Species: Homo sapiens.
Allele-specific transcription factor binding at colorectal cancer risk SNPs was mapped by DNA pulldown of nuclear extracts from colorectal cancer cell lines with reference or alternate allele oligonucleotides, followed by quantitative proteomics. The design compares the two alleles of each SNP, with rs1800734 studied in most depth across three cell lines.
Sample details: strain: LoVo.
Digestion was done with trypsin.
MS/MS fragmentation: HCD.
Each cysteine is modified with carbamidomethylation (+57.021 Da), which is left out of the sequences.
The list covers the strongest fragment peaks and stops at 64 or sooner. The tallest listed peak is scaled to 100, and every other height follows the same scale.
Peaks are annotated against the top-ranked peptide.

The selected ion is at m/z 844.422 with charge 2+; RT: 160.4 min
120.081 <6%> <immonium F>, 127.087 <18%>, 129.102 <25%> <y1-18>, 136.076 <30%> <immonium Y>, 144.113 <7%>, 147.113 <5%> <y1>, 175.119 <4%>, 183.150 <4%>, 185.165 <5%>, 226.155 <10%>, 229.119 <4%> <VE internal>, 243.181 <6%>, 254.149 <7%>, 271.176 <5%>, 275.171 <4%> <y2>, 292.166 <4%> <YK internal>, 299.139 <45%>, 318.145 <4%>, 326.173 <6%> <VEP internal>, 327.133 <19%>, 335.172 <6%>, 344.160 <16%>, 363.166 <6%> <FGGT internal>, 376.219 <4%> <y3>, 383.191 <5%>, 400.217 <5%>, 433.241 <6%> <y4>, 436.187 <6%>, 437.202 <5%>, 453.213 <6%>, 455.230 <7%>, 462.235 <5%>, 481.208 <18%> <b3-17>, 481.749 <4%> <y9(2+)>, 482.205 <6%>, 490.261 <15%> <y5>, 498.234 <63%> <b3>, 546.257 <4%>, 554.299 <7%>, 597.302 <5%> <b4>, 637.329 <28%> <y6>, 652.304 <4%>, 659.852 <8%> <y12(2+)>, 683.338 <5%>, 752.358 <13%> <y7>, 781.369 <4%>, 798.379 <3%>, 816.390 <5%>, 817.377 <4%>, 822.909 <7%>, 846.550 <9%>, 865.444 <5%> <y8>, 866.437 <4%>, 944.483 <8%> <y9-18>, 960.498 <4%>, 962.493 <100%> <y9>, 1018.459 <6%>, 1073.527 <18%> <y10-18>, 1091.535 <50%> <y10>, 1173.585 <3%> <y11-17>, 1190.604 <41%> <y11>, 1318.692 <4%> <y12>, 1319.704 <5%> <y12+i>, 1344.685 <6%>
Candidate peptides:
  (carb)-YYKVEPLDFGGTQK (prob. 98%)
Mods: carbamylation on the N-terminus
Elemental formula: C78H114N18O24
Backbone bonds with an ion: 12 of 13
Protein match: Beta-hexosaminidase subunit beta (HEXB, P07686)
Residues: 463-476
Taxon: Homo sapiens
Stretches of unproven order: Y1-Y2